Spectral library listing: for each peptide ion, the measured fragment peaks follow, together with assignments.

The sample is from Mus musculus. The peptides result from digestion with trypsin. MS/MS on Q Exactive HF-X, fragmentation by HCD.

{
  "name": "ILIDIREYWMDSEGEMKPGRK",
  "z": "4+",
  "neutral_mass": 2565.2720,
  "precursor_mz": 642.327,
  "MZ": [199.180, 780.708, 457.288, 704.669, 818.401, 227.175, 902.489, 743.011, 559.784, 976.481, 451.747, 585.388, 738.005, 716.425, 649.327, 568.122, 841.469, 302.818, 808.423, 662.309, 1222.550, 617.289, 683.316, 763.373, 682.815, 790.400, 1107.515, 1233.575, 233.163, 774.702, 329.191, 994.444, 1100.476, 769.377, 853.922, 845.453, 688.367, 748.366, 516.264, 717.417],
  "y": [100, 94, 84, 76, 61, 55, 31, 27, 26, 24, 23, 21, 20, 20, 18, 18, 17, 16, 16, 15, 15, 15, 14, 12, 12, 12, 12, 12, 12, 11, 11, 10, 10, 10, 10, 10, 10, 10, 10, 9],
  "assignment": ["a2", "y19^3", "y4", "y17^3", "y20^3", "b2", "y8", "y18^3", "y10^2", "", "y8^2", "y5", "", "y6", "", "", "", "", "", "", "", "y11^2", "y12^2 M+1", "", "y12^2", "", "", "y11", "", "", "", "", "", "", "", "y7", "", "", "y9^2", ""]
}
Posterior probability: 99%